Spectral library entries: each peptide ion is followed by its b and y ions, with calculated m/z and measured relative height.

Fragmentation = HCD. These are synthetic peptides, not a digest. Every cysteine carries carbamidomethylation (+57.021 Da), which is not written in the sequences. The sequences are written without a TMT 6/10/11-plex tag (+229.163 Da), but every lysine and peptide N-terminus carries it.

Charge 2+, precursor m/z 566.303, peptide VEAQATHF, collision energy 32
mz[166.086]=1 "y1+"
mz[303.145]=60 "y2+"
mz[329.239]=8 "b1+"
mz[404.193]=9 "y3+"
mz[458.281]=15 "b2+"
mz[483.764]=20 "b7++"
mz[529.318]=20 "b3+"
mz[657.377]=51 "b4+"
mz[674.326]=2 "y6+"
mz[728.414]=68 "b5+"
mz[829.462]=100 "b6+"

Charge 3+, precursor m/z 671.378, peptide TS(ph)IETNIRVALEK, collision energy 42
mz[253.163]=12 "y2++"
mz[331.218]=45 "b1+"
mz[376.276]=100 "y1+"
mz[472.808]=9 "y6++"
mz[498.216]=6 "b2+"
mz[505.318]=65 "y2+"
mz[529.350]=18 "y7++"
mz[618.402]=61 "y3+"
mz[636.896]=57 "y9++"
mz[689.440]=83 "y4+"
mz[701.417]=18 "y10++"
mz[740.343]=10 "b4+"
mz[757.959]=27 "y11++"
mz[788.508]=55 "y5+"
mz[955.434]=6 "b6+"

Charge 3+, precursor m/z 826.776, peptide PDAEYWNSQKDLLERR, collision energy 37
mz[175.119]=100 "y1+"
mz[331.220]=17 "y2+"
mz[343.719]=4 "y5++"
mz[442.250]=51 "b2+"
mz[513.287]=7 "b3+"
mz[642.330]=25 "b4+"
mz[686.431]=22 "y5+"
mz[744.428]=2 "y10++"
mz[801.458]=4 "y6+"
mz[805.393]=15 "b5+"
mz[839.435]=3 "b10++"
mz[896.949]=32 "b11++"
mz[919.000]=5 "y12++"
mz[953.491]=4 "b12++"
mz[991.472]=5 "b6+"
mz[1010.033]=5 "b13++"
mz[1019.039]=16 "y14++"
mz[1074.554]=10 "b14++"
mz[1152.605]=21 "b15++"

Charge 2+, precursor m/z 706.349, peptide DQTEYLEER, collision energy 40
mz[175.119]=100 "y1+"
mz[304.162]=96 "y2+"
mz[345.197]=55 "b1+"
mz[433.204]=9 "y3+"
mz[473.256]=24 "b2+"
mz[546.288]=14 "y4+"
mz[574.303]=23 "b3+"
mz[703.346]=95 "b4+"
mz[709.352]=25 "y5+"
mz[838.394]=23 "y6+"
mz[866.409]=54 "b5+"
mz[939.442]=7 "y7+"
mz[979.493]=17 "b6+"
mz[1067.500]=24 "y8+"
mz[1108.536]=11 "b7+"
mz[1237.579]=4 "b8+"

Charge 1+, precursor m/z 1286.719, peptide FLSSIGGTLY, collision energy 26
mz[377.239]=15 "b1+"
mz[490.323]=31 "b2+"
mz[510.256]=1 "y5+"
mz[577.355]=33 "b3+"
mz[623.340]=2 "y6+"
mz[664.387]=51 "b4+"
mz[710.372]=2 "y7+"
mz[777.471]=98 "b5+"
mz[797.404]=3 "y8+"
mz[834.492]=44 "b6+"
mz[891.514]=35 "b7+"
mz[910.488]=5 "y9+"
mz[992.561]=91 "b8+"
mz[1105.646]=100 "b9+"

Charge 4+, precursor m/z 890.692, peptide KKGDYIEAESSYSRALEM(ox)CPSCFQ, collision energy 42
mz[147.076]=54 "y1+"
mz[294.145]=30 "y2+"
mz[372.916]=10 "b4+++"
mz[427.271]=3 "b5+++"
mz[454.175]=3 "y3+"
mz[464.965]=3 "b6+++"
mz[472.847]=3 "b2++"
mz[501.357]=3 "b3++"
mz[507.980]=15 "b7+++"
mz[531.659]=9 "b8+++"
mz[558.871]=100 "b4++"
mz[574.673]=10 "b9+++"
mz[587.428]=10 "b1+"
mz[603.684]=5 "b10+++"
mz[638.260]=5 "y5+"
mz[640.403]=17 "b5++"
mz[696.945]=12 "b6++"
mz[761.466]=28 "b7++"
mz[768.093]=8 "b14+++"
mz[791.772]=4 "b15+++"
mz[796.984]=13 "b8++"
mz[829.467]=6 "b16+++"
mz[861.506]=15 "b9++"
mz[872.481]=28 "b17+++"
mz[905.022]=4 "b10++"
mz[948.538]=4 "b11++"
mz[1030.069]=3 "b12++"
mz[1073.585]=4 "b13++"
mz[1116.734]=4 "b4+"

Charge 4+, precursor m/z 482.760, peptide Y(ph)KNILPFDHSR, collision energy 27
mz[200.109]=4 "y3++"
mz[257.622]=1 "y4++"
mz[262.151]=2 "y2+"
mz[379.683]=31 "y6++"
mz[399.210]=9 "y3+"
mz[415.733]=2 "b2++"
mz[436.225]=1 "y7++"
mz[472.754]=54 "b3++"
mz[514.237]=12 "y4+"
mz[529.296]=100 "b4++"
mz[585.838]=52 "b5++"
mz[661.305]=8 "y5+"
mz[758.358]=50 "y6+"
mz[765.412]=3 "b8++"

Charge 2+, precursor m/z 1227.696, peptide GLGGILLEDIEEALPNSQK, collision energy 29
mz[287.192]=3 "b1+"
mz[376.276]=14 "y1+"
mz[400.276]=7 "b2+"
mz[457.297]=5 "b3+"
mz[504.334]=5 "y2+"
mz[514.319]=6 "b4+"
mz[591.366]=8 "y3+"
mz[627.403]=19 "b5+"
mz[705.409]=2 "y4+"
mz[740.487]=21 "b6+"
mz[802.462]=100 "y5+"
mz[853.571]=18 "b7+"
mz[915.546]=20 "y6+"
mz[982.613]=16 "b8+"
mz[986.583]=16 "y7+"
mz[1097.640]=39 "b9+"
mz[1115.626]=12 "y8+"
mz[1210.724]=13 "b10+"
mz[1244.668]=13 "y9+"
mz[1339.767]=13 "b11+"
mz[1357.752]=22 "y10+"
mz[1468.810]=15 "b12+"
mz[1472.779]=12 "y11+"
mz[1539.847]=23 "b13+"
mz[1601.822]=11 "y12+"
mz[1652.931]=42 "b14+"
mz[1714.906]=9 "y13+"
mz[1827.990]=7 "y14+"
mz[1864.026]=2 "b16+"

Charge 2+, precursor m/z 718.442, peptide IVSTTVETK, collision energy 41
mz[343.254]=89 "b1+"
mz[376.276]=100 "y1+"
mz[442.323]=49 "b2+"
mz[477.323]=49 "y2+"
mz[529.355]=20 "b3+"
mz[606.366]=36 "y3+"
mz[630.402]=13 "b4+"
mz[705.434]=17 "y4+"
mz[731.450]=23 "b5+"
mz[806.482]=14 "y5+"
mz[830.518]=8 "b6+"
mz[907.530]=13 "y6+"
mz[959.561]=18 "b7+"
mz[994.562]=20 "y7+"
mz[1093.630]=19 "y8+"

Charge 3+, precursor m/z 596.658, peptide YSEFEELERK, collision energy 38
mz[266.692]=70 "y2++"
mz[331.213]=8 "y3++"
mz[376.276]=76 "y1+"
mz[387.755]=100 "y4++"
mz[393.234]=33 "b1+"
mz[452.277]=85 "y5++"
mz[480.266]=13 "b2+"
mz[516.798]=5 "y6++"
mz[532.377]=6 "y2+"
mz[590.332]=32 "y7++"
mz[609.308]=63 "b3+"
mz[654.854]=7 "y8++"
mz[661.419]=2 "y3+"
mz[698.370]=34 "y9++"
mz[706.848]=10 "b9++"
mz[756.377]=27 "b4+"
mz[774.503]=3 "y4+"
mz[885.419]=34 "b5+"
mz[903.546]=2 "y5+"
mz[1014.462]=28 "b6+"
mz[1032.589]=2 "y6+"
mz[1127.546]=4 "b7+"
mz[1179.657]=2 "y7+"
mz[1256.588]=3 "b8+"